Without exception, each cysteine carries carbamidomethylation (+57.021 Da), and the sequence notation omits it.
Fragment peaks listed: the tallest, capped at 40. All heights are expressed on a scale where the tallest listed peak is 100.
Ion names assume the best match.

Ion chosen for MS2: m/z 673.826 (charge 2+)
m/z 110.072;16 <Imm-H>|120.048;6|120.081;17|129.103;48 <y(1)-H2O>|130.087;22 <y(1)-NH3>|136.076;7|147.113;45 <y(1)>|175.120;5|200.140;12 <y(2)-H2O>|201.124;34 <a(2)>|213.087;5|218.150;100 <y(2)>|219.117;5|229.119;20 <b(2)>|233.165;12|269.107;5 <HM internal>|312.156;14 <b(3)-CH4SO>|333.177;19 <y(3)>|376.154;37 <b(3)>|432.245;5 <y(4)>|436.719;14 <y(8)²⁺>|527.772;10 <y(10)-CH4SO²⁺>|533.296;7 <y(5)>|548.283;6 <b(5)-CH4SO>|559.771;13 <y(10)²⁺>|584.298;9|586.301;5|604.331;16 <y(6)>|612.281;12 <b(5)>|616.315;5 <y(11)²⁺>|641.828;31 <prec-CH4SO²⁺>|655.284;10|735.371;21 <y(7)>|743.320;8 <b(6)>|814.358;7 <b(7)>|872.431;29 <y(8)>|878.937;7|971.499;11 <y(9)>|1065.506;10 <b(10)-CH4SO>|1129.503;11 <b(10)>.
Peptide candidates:
1. DLM[Oxidation]VHMATVDAK - 99%
Elemental formula: C56H95N15O19S2 | Theoretical neutral mass: 1345.6370 Da | Matched intensity: 87% | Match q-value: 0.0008 | Protein: Glyceraldehyde-3-phosphate dehydrogenase (GAP, D7FSU9) | Protein positions: 369-380 | Measured neutral mass: 1345.637 Da | Specificity: one end was not made by the enzyme

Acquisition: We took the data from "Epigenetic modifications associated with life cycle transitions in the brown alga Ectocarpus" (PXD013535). The sample comes from Ectocarpus siliculosus. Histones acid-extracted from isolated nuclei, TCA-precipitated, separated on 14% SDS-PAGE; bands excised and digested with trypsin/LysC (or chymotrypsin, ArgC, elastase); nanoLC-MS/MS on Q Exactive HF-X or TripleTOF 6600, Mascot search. Conditions of this sample: strain: Ec32; material: histones from isolated nuclei; extract: acid-extracted histones, SDS-PAGE gel band, protease digest. Enzymatic digestion was performed using trypsin. Which instrument and fragmentation? Q Exactive HF-X and HCD.